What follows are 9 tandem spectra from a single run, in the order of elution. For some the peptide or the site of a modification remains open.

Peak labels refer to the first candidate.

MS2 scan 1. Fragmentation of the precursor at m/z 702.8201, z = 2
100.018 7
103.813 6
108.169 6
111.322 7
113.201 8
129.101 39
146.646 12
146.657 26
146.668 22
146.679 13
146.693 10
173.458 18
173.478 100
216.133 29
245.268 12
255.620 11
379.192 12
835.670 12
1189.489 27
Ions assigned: [(129.101, "y(1)-H2O"), (216.133, "b(2)"), (379.192, "b(3)"), (1189.489, "y(10)")]
Possible sequences:
#1 SKYEEM[Oxidation]QTSASK (60%)

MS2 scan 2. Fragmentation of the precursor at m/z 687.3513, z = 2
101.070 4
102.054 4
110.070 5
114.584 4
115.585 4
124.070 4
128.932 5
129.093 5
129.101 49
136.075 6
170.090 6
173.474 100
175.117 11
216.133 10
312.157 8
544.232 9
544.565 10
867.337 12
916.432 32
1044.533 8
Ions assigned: [(101.070, "imm. Q"), (110.070, "imm. H"), (175.117, "y(1)"), (216.133, "b(2)"), (916.432, "y(7)"), (1044.533, "y(8)")]
Possible sequences:
#1 KSNKM[Oxidation]ITDQHR (90%)
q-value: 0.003 | Organism: Labeo rohita

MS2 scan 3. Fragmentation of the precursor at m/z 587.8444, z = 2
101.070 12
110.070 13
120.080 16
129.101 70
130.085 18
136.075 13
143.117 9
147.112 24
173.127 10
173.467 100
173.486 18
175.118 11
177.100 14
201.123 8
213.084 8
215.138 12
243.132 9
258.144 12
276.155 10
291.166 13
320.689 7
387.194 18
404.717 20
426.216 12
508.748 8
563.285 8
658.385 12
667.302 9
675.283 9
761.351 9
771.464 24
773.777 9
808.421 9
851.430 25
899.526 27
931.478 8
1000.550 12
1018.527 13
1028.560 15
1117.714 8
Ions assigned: [(101.070, "imm. Q"), (129.101, "y(1)-H2O"), (130.085, "y(1)-NH3"), (147.112, "y(1)"), (258.144, "y(2)-H2O"), (276.155, "y(2)"), (320.689, "b(6)-H2O^2+"), (658.385, "b(6)"), (771.464, "b(7)"), (899.526, "b(8)"), (1000.550, "y(9)-H2O"), (1028.560, "b(9)")]
Possible sequences:
#1 RLTVTSLQEK (85%)
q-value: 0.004

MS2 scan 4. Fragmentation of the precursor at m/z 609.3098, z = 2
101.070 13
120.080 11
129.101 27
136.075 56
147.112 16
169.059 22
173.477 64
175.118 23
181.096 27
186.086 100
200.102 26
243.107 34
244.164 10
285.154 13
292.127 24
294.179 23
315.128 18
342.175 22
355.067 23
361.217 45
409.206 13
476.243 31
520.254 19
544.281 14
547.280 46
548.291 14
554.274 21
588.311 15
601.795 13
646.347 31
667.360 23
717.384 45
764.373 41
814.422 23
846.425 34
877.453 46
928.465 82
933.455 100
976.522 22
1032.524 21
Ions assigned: [(169.059, "b(2)-NH3"), (175.118, "y(1)"), (186.086, "b(2)"), (285.154, "b(3)"), (846.425, "y(8)"), (933.455, "y(9)"), (1032.524, "y(10)")]
Possible sequences:
#1 ANVSDAVADSLR (75%)
Likely interfering peptide: YQNFLNQHR/2 at m/z 610.30, with b(2) 292.127, y(4) 554.274, y(5) 667.360, y(6) 814.422, y(7) 928.465

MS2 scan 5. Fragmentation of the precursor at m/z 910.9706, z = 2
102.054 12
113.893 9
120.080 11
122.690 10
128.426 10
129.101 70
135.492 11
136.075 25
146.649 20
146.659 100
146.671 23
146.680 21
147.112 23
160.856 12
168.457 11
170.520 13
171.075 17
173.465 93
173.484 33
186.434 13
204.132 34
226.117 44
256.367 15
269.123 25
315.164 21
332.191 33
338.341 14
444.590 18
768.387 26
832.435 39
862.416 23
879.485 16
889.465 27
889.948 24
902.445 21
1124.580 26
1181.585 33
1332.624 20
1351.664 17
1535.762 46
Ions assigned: nothing assigned
Possible sequences: unknown

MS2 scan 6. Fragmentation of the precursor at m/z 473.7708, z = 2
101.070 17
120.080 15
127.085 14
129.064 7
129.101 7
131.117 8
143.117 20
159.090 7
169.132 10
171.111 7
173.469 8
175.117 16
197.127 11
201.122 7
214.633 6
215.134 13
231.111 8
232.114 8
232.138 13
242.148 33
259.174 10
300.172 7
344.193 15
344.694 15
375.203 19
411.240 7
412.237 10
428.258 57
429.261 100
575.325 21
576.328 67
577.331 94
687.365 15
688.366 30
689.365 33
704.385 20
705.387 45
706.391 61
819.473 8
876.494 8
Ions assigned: [(101.070, "a(2)"), (129.064, "b(2)"), (175.117, "y(1)"), (242.148, "b(3)"), (344.193, "y(7)-H2O^2+"), (687.365, "y(7)-H2O"), (688.366, "y(7)-NH3"), (705.387, "y(7)")]
Possible sequences:
#1 AGLGSLTATR (25%)
#2 LQQTVTTR (15%)

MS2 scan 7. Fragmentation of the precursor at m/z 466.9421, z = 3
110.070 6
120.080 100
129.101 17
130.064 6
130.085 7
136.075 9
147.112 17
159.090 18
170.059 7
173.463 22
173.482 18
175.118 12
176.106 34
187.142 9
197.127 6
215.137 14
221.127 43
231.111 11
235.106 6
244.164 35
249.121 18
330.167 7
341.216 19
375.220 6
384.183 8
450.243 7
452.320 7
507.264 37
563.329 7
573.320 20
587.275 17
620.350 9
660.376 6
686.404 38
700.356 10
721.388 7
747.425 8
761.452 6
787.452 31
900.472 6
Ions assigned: [(120.080, "imm. F"), (175.118, "y(1)"), (450.243, "y(4)"), (452.320, "b(4)"), (507.264, "y(5)"), (620.350, "y(6)"), (721.388, "y(7)"), (761.452, "b(7)-H2O")]
Possible sequences:
#1 KLPLPETIGGFAR (99%)
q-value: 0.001 | Organism: Labeo rohita

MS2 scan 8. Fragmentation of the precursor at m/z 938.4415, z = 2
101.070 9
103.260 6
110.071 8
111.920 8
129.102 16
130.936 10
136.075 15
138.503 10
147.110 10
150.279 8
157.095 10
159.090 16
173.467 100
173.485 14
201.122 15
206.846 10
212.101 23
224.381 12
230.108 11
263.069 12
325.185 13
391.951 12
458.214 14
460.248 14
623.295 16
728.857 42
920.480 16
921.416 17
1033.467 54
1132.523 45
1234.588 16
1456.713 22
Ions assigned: nothing assigned
Possible sequences: unknown

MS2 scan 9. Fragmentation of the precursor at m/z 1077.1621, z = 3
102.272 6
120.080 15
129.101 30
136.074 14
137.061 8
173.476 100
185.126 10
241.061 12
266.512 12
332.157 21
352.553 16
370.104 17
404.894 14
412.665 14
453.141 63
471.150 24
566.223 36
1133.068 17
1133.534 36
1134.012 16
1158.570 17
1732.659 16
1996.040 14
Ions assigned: nothing assigned
Possible sequences: not identified

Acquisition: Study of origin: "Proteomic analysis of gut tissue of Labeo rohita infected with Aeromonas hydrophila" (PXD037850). The sample was prepared from Labeo rohita. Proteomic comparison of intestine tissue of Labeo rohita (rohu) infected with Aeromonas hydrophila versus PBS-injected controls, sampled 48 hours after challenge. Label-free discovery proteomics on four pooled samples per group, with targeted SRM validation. The sample: material: intestine tissue; treatment: vehicle (PBS injection); time: 48 hours post infection. Proteolysis was carried out with trypsin. Recorded with HCD fragmentation (instrument: Orbitrap Fusion).